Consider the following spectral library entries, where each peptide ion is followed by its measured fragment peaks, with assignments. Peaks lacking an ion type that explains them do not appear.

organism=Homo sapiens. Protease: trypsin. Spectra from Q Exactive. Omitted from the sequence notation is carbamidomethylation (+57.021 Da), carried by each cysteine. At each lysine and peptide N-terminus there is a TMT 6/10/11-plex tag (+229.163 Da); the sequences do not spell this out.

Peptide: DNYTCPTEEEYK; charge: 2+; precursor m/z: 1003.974
136.074: 7.3 "immonium Y"
199.107: 7.3 "int(PT)"
230.170: 100.0 "tag ion"
345.197: 69.1 "b1"
376.276: 55.0 "y1"
431.246: 28.4 "a2"
457.194: 9.2 "int(PTEE)"
459.240: 61.0 "b2"
539.339: 38.8 "y2"
594.309: 62.5 "a3"
622.304: 42.3 "b3"
650.365: 8.9 "y3-H2O"
668.382: 25.3 "y3"
695.355: 21.9 "a4"
705.340: 12.3 "b4-H2O"
723.351: 37.5 "b4"
797.425: 15.4 "y4"
855.386: 36.6 "a5"
865.371: 10.5 "b5-H2O"
883.383: 36.1 "b5"
926.465: 14.4 "y5"
995.468: 8.6 "prec-NH3++"
1124.569: 48.3 "y7"
1182.523: 7.3 "a8"
1210.516: 11.5 "b8"
Reliability: very strong

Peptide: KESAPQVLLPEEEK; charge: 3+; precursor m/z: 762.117
230.170: 100.0 "tag ion"
356.145: 15.8 "int(PEE)"
376.276: 37.9 "y1"
402.256: 6.9 "b3++"
469.229: 4.5 "int(LPEE)"
505.318: 4.5 "y2"
634.360: 7.4 "y3"
846.547: 5.6 "a4"
860.456: 22.1 "y5"
874.541: 17.8 "b4"
971.594: 8.2 "b5"
1071.657: 26.2 "a6"
1099.652: 62.3 "b6"
1170.725: 7.9 "a7"
1198.720: 11.6 "b7"
Reliability: very strong